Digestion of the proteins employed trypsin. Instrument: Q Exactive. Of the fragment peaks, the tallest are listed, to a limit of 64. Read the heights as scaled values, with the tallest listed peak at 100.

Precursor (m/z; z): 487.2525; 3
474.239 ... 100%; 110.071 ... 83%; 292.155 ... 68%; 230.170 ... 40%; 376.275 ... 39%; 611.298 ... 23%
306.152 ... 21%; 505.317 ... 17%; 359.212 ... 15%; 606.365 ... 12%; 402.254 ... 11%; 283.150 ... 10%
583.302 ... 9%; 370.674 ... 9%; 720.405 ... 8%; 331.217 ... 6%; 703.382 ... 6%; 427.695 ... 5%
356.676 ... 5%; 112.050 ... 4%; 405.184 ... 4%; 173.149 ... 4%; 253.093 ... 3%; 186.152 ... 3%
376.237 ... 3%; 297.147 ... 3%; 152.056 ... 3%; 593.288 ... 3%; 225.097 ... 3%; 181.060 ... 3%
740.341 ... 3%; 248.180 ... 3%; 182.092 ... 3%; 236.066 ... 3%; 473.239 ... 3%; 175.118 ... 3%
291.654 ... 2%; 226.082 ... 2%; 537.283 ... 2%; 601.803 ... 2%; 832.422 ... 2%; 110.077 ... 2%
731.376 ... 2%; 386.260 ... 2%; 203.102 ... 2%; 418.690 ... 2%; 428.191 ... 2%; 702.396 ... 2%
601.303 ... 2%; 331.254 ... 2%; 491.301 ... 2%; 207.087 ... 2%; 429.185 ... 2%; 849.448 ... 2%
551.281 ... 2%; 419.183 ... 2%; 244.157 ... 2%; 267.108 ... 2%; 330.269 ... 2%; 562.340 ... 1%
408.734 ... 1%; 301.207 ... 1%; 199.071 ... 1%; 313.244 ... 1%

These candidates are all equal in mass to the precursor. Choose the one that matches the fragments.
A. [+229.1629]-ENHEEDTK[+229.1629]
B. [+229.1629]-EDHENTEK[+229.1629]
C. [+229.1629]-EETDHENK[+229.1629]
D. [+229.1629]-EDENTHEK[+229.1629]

B ([+229.1629]-EDHENTEK[+229.1629]). The matched b and y ions number 3 for A, 12 for B, 3 for C and 5 for D.

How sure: secure
What each peak is: 110.071: imm(H) | 225.097: int(DH-CO) | 230.170: cleaved tag | 244.157: y2-H2O++ | 253.093: int(DH) | 267.108: int(HE) | 297.147: b3-H2O++ | 306.152: b3++ | 331.217: a1 | 359.212: b1 | 370.674: b4++ | 376.275: y1 | 418.690: b5-H2O++ | 419.183: b5-NH3++ | 427.695: b5++ | 474.239: b2 | 505.317: y2 | 583.302: a3 | 593.288: b3-H2O | 606.365: y3 | 611.298: b3 | 702.396: y4-H2O | 703.382: y4-NH3 | 720.405: y4 | 740.341: b4 | 832.422: y5-NH3 | 849.448: y5